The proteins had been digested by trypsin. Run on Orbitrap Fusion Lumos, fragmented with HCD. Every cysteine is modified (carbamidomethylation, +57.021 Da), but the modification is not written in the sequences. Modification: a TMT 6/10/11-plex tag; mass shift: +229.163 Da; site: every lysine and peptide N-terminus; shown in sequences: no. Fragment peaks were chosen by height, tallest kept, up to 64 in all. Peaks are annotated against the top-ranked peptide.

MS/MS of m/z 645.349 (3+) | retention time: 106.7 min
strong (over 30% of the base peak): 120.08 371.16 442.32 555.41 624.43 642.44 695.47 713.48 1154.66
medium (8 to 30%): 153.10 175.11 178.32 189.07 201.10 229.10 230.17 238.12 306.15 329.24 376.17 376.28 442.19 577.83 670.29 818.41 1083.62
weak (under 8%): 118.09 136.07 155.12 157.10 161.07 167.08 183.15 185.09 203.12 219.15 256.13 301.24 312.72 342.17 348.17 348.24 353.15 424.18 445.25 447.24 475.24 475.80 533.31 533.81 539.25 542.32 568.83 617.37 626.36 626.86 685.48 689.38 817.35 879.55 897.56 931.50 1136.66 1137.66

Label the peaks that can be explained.
  118.09 y1 +V
  175.11 y2 +G
  306.15 y3 +M
  329.24 b1 +V
  442.32 b2 +I
  555.41 b3 +I
  642.44 b4 +S
  713.48 b5 +A
  897.56 b7 +PS
  1083.62 b9 +AD
  1154.66 b10 +A
  157.10 y2-H2O
  624.43 b4-H2O
  695.47 b5-H2O
  879.55 b7-H2O
  1136.66 b10-H2O
  301.24 a1
  685.48 a5
  161.07 int. MG-CO
  167.08 int. PS-H2O
  185.09 int. PS
  189.07 int. MG
  201.10 int. PM-CO
  229.10 int. PM
  238.12 int. SAP-H2O
  256.13 int. SAP
  371.16 int. PSAD
  376.17 int. PMF
  442.19 int. PSADA
  475.24 int. PMFV
  539.25 int. PSADAP
  120.08 imm. F
  230.17 tag ion
  1137.66 b10-H2O isotope

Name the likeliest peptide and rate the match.
VIISAPSADAPMFVMGV
Estimated probability: 0.99

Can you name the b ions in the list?
b1, b2, b3, b4, b5, b7, b9 and b10.

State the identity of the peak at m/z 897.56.
m/z 897.56: b7, the first 7 residues (VIISAPS), charge 1+.

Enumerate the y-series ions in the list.
y1, y2 and y3.

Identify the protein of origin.
Glyceraldehyde-3-phosphate dehydrogenase (GAPDH, P04406), residues 119 to 135.